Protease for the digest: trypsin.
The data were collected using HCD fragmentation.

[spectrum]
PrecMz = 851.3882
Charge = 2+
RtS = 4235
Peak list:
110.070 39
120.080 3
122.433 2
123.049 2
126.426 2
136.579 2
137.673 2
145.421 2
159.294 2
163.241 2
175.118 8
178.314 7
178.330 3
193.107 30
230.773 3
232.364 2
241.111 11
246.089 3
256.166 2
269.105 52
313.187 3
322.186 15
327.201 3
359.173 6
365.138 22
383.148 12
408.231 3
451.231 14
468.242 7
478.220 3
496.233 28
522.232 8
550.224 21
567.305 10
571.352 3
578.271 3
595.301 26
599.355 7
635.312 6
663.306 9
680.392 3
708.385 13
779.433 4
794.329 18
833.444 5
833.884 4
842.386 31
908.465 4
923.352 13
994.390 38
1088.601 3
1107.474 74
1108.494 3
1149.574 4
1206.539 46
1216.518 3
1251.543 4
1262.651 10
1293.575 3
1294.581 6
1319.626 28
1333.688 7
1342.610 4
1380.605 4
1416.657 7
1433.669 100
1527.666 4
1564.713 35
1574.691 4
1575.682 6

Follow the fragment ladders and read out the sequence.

From precursor m/z 851.3882 and charge 2+, the neutral mass comes to 1700.762 Da.

The y ladder begins at 19.018 (water plus a proton) and is read from the C-terminus:
y1 175.118: +156.100 = R
y2 322.186: +147.068 = F
y3 451.231: +129.045 = E
y ion 923.352: +472.121 = a gap that this step does not resolve
y ion 994.390: +71.038 = A
y ion 1107.474: +113.084 = L/I
y ion 1206.539: +99.065 = V
y ion 1319.626: +113.087 = L/I
y ion 1433.669: +114.043 = N
y ion 1564.713: +131.044 = M
Difference between MH+ and the last y ion: 137.06 = H

From a start of one proton (1.007), the b ions read from the N-terminal end:
b2 269.105: +268.098 = a gap that may be H + M (this step gives no order)
b3 383.148: +114.043 = N
b4 496.233: +113.085 = L/I
b5 595.301: +99.068 = V
b6 708.385: +113.084 = L/I
b8 908.465: +200.080 = a gap that may be A + E (this step gives no order)
b10 1251.543: +343.078 = a gap that may be C(+125.05) + D (this step gives no order)
b11 1380.605: +129.062 = E
b12 1527.666: +147.061 = F
Beyond the last b ion, up to the whole peptide (MH+, less water): 156.09 = R

Between the cleavages of b 908.465 and y 923.352, by the precursor mass: 129.04 = E

Sequence with mass gaps: HMNLVLAE[gap 343.078]EFR. I and L are not distinguished.

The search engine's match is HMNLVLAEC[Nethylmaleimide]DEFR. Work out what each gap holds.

- C[Nethylmaleimide]D: calculated 343.084, observed 343.078
Whole peptide: calculated 1700.765 Da, measured 1700.762.

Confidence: 99%
Fragment assignments: {"y1": 175.12, "y2": 322.19, "y3": 451.23, "y6": 923.35, "y7": 994.39, "y8": 1107.47, "y9": 1206.54, "y10": 1319.63, "y11": 1433.67, "y12": 1564.71, "b2": 269.11, "b3": 383.15, "b4": 496.23, "b5": 595.30, "b6": 708.39, "b8": 908.47, "b10": 1251.54, "b11": 1380.61, "b12": 1527.67, "y11-17": 1416.66, "b3-18": 365.14, "b4-18": 478.22, "b5-17": 578.27, "a2": 241.11, "a5": 567.31, "a6": 680.39, "p-18^2+": 842.39, "int. MN": 246.09, "int. NLV": 327.20, "int. MNL": 359.17, "immonium H": 110.07, "immonium F": 120.08}